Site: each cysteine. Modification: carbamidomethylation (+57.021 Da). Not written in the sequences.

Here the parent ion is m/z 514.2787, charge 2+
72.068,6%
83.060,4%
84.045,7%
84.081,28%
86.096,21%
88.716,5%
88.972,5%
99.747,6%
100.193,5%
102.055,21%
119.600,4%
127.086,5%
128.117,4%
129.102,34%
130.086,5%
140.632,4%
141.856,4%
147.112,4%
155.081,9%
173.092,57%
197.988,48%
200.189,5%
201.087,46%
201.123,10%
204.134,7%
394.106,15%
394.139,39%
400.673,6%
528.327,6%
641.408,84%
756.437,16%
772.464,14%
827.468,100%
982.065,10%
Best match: AEADLRPAGK
Conf.: confident
Modified residues: none
Elemental formula: C43H74N14O15
Calculated monoisotopic mass: 1026.5458 Da
Intensity explained: 68%
Bonds covered: 6 of 9
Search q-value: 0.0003
Marked peaks: 84.05 is Imm-E-H2O, 84.08 is Imm-K-NH3, 86.10 is Imm-L/I, 102.06 is Imm-E, 129.10 is y1-H2O, 130.09 is y1-NH3, 147.11 is y1, 173.09 is a2, 201.09 is b2, 204.13 is y2, 528.33 is y5, 641.41 is y6, 756.44 is y7, 827.47 is y8

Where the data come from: Species of origin: Schistosoma mansoni. Enzyme used for proteolysis: trypsin. Acquisition was done on Q Exactive HF.